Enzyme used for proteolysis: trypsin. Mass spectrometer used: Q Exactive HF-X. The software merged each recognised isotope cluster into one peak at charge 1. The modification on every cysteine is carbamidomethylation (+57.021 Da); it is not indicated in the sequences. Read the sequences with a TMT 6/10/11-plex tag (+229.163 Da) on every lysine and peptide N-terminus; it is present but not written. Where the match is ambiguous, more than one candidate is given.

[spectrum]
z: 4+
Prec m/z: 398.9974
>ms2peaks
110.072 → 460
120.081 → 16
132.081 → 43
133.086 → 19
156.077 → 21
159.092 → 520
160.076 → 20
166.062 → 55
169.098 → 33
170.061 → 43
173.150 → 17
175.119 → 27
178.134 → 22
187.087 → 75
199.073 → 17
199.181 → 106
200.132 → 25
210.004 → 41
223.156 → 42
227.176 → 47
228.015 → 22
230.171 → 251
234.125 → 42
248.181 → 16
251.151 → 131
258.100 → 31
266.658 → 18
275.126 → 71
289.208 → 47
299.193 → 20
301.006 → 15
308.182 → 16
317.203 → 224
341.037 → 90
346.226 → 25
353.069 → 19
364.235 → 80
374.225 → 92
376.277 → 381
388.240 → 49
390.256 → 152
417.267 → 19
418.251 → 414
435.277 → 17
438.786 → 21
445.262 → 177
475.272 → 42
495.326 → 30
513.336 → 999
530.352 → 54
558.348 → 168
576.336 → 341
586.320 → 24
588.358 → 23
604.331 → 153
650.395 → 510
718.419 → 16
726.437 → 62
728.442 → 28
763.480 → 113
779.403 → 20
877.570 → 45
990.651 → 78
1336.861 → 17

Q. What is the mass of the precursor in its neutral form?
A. Neutral mass: 1591.960 Da; formula: (m/z − 1.00728) × 4.

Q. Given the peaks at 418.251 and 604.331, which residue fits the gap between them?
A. Subtraction gives 186.080, which matches the residue mass of tryptophan (W) (186.079).

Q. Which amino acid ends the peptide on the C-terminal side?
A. It is lysine (K).

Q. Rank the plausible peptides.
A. STWLILHHK
Chance of being right: 99%
Alternatives: none

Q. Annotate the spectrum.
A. [(513.336, "y2"), (159.092, "imm W"), (650.395, "y3"), (110.072, "imm H"), (418.251, "b2"), (376.277, "y1"), (576.336, "a3"), (230.171, "intact tag"), (317.203, "b1"), (604.331, "b3"), (390.256, "a2"), (251.151, "internal LH"), (763.480, "y4"), (199.181, "internal LI-CO"), (364.235, "internal ILH"), (275.126, "internal HH"), (227.176, "internal LI"), (289.208, "a1"), (223.156, "internal LH-CO"), (495.326, "y6++"), (586.320, "b3-H2O"), (438.786, "y5++")]

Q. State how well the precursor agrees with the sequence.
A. By calculation the m/z is 398.9974, which means an error of 0.0 ppm.